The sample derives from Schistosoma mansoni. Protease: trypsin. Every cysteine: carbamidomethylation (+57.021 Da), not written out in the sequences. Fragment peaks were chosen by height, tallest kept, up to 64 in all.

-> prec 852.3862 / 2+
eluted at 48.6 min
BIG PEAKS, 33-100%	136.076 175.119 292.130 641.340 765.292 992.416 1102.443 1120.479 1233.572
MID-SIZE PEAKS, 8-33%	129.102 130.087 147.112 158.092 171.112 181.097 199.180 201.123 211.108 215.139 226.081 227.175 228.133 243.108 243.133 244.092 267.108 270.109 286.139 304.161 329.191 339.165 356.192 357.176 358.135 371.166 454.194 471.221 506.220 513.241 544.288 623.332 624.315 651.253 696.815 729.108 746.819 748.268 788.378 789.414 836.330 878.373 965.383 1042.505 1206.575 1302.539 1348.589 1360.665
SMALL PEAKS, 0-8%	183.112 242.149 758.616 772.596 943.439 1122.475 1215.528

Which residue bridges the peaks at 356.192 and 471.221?
Gap 115.029: aspartate (D), residue mass 115.027.

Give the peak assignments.
175.12 -> y1 +R, 651.25 -> y5, 765.29 -> y6 +N, 878.37 -> y7 +I, 992.42 -> y8 +N, 1120.48 -> y9 +Q, 1233.57 -> y10 +I, 1348.59 -> y11 +D, 228.13 -> b2 +LN, 356.19 -> b3 +Q, 471.22 -> b4 +D, 158.09 -> y1-NH3, 748.27 -> y6-NH3, 211.11 -> b2-NH3, 339.17 -> b3-NH3, 454.19 -> b4-NH3, 357.18 -> int. QDI, 358.14 -> int. NQD

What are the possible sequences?
- LNQDIQNINSNCDR (90%)

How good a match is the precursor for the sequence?
By calculation the m/z is 852.3919, which means an error of -6.7 ppm.